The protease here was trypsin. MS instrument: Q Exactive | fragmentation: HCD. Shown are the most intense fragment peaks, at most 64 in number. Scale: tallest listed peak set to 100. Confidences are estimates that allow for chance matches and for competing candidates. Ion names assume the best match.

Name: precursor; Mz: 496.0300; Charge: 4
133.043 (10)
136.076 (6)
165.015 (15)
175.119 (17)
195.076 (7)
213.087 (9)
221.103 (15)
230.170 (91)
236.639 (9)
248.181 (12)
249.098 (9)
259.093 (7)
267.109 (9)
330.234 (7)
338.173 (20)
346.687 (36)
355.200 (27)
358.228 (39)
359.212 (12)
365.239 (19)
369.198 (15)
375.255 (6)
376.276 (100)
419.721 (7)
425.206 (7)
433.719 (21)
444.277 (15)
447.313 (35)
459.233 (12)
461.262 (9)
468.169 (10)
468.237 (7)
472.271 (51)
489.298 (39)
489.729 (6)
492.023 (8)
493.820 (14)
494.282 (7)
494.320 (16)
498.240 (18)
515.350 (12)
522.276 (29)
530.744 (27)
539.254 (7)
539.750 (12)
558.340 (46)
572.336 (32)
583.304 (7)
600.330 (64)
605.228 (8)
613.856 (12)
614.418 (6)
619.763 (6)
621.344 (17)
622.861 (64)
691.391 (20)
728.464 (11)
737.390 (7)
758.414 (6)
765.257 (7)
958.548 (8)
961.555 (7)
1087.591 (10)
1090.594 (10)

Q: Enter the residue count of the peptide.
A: 12 residues in total.

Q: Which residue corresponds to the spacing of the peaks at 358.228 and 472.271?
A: The step is 114.043; asparagine (N) has residue mass 114.043 and matches it.

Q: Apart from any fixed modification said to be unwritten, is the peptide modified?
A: Yes, specifically a TMT 6/10/11-plex tag on the N-terminus and a TMT 6/10/11-plex tag on K12.

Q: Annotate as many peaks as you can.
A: y1 at 376.276; y6++ at 493.820; y7++ at 558.340; y8++ at 622.861; y9++ at 691.391; y9+++ at 461.262; b1 at 358.228; b2 at 472.271; b3 at 600.330; b4 at 737.390; b4++ at 369.198; b5++ at 433.719; b6++ at 498.240; y2-NH3 at 515.350; y3-NH3 at 614.418; y4-NH3 at 728.464; y8-H2O++ at 613.856; b3-NH3 at 583.304; b5-NH3++ at 425.206; b6-NH3++ at 489.729; a1 at 330.234; a2 at 444.277; a3 at 572.336; HE-H2O internal at 249.098; EE internal at 259.093; HE internal at 267.109; cleaved tag at 230.170; y6++ isotope at 494.320

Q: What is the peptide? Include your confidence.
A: (tmt)-QNQHEELQNVRK(tmt) (high, 99%)

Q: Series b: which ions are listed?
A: b1, b2, b3, b4, b5 and b6.

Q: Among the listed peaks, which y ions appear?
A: y1, y6, y7, y8 and y9.

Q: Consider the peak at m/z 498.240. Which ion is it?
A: m/z 498.240 is b6++: the first 6 residues (QNQHEE), charge 2+.

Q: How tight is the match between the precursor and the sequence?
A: The error is +0.1 ppm relative to the theoretical m/z of 496.0299.